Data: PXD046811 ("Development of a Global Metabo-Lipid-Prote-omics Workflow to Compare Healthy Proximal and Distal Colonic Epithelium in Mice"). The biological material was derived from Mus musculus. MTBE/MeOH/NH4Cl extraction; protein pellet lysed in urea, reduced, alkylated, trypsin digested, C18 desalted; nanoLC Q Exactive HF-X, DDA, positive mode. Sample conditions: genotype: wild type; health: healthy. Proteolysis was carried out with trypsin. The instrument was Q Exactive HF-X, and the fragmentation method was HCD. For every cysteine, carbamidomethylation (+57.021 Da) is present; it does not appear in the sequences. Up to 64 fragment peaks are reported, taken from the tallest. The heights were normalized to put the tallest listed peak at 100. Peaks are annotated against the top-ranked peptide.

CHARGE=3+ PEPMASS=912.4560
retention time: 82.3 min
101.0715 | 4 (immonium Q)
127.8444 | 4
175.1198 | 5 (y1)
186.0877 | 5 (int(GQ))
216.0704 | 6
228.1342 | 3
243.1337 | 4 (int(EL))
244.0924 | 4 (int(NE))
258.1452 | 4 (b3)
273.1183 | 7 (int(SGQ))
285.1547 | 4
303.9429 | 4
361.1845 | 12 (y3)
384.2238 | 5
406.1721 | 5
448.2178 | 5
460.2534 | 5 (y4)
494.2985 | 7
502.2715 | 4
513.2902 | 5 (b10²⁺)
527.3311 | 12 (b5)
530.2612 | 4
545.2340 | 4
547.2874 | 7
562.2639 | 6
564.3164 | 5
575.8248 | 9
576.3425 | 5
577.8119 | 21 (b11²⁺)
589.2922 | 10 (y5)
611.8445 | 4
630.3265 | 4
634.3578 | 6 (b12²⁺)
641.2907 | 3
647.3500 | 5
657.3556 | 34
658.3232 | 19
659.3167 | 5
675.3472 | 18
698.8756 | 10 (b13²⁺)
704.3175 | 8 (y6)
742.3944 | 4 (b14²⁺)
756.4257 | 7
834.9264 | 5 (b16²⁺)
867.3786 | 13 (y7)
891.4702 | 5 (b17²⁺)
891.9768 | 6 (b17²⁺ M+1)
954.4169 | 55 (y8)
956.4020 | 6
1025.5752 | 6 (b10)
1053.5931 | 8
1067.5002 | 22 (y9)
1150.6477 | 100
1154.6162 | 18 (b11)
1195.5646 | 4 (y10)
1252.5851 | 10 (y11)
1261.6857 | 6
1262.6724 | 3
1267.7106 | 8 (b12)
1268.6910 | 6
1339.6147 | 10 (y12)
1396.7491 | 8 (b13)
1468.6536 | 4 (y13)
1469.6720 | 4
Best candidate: SGILRPSTVNELESGQISYDEVGER [99%]
PTMs: none | Elemental formula: C115H187N33O44 | Mass error: +1.9 ppm | Intensity explained: 48% | Bond coverage: 16 of 24 | Protein: Desmoplakin (Dsp, E9Q557) | Residues: 2237-2261